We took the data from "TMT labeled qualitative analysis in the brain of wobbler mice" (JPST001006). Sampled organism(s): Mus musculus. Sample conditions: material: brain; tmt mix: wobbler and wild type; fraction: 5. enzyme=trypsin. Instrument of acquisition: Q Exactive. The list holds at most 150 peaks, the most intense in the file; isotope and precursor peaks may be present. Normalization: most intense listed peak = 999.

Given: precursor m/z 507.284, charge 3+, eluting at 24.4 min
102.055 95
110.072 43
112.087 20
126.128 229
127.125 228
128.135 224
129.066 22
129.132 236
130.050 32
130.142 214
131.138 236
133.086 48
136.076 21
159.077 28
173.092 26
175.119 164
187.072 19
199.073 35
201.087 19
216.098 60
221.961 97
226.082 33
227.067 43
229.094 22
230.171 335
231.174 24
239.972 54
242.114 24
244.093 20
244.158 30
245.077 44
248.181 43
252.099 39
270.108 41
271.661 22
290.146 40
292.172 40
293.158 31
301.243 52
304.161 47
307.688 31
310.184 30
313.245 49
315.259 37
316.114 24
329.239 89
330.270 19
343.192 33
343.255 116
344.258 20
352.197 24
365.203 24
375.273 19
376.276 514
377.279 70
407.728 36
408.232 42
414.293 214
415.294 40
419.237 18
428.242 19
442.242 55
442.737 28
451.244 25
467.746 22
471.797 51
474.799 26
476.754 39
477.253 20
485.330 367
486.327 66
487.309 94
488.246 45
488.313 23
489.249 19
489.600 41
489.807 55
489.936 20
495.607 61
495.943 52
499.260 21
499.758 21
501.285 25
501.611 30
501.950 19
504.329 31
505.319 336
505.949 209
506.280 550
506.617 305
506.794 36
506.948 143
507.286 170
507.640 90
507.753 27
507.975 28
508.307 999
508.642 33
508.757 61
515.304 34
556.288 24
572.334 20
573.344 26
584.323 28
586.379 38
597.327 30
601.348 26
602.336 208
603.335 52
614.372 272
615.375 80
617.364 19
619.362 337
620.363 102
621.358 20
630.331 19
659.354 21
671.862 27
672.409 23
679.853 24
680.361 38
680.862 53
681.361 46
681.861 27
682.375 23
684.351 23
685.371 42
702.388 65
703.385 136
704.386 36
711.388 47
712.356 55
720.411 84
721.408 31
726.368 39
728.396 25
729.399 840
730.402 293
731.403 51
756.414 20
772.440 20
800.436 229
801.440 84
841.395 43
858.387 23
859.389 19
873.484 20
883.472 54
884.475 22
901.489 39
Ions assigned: 376.276 = y1; 505.319 = y2; 619.362 = y3; 310.184 = y3(2+); 720.411 = y4; 343.255 = b1; 414.293 = b2; 485.330 = b3; 614.372 = b4; 729.399 = b5; 800.436 = b6; 901.489 = b7; 487.309 = y2-H2O; 244.158 = y2-H2O(2+); 601.348 = y3-H2O; 602.336 = y3-NH3; 703.385 = y4-NH3; 352.197 = y4-NH3(2+); 711.388 = b5-H2O; 883.472 = b7-H2O; 315.259 = a1; 586.379 = a4; 772.440 = a6; 873.484 = a7; 501.285 = parent-H2O(3+); 501.611 = parent-NH3(3+); 507.286 = parent(3+); 159.077 = int DA-CO; 173.092 = int AT; 187.072 = int DA; 201.087 = int AE; 216.098 = int TN; 226.082 = int NE-H2O; 227.067 = int ED-H2O; 244.093 = int NE; 245.077 = int ED; 316.114 = int AED; 102.055 = imm E; 230.171 = tag ion; 126.128 = tag reporter; 127.125 = tag reporter; 128.135 = tag reporter; 129.132 = tag reporter; 130.142 = tag reporter; 131.138 = tag reporter; 231.174 = tag ion 13C; 344.258 = b1 13C; 377.279 = y1 13C; 415.294 = b2 13C; 488.313 = y2-H2O 13C; 501.950 = parent-NH3(3+) 13C; 603.335 = y3-NH3 13C; 615.375 = b4 13C; 620.363 = y3 13C; 704.386 = y4-NH3 13C; 730.402 = b5 13C; 731.403 = b5 13C2; 801.440 = b6 13C; 884.475 = b7-H2O 13C
Best candidate: (tmt)-LAAEDATNEK(tmt)
Certainty: 99%
Molecular formula: C59[13C]8H112N14[15N]2O23 | Matched intensity: 58% | Bond coverage: 9 of 9 | Source protein: Neurofilament light polypeptide (Nefl, P08551) | Organism: Mus musculus | Residues whose order the peaks leave open: none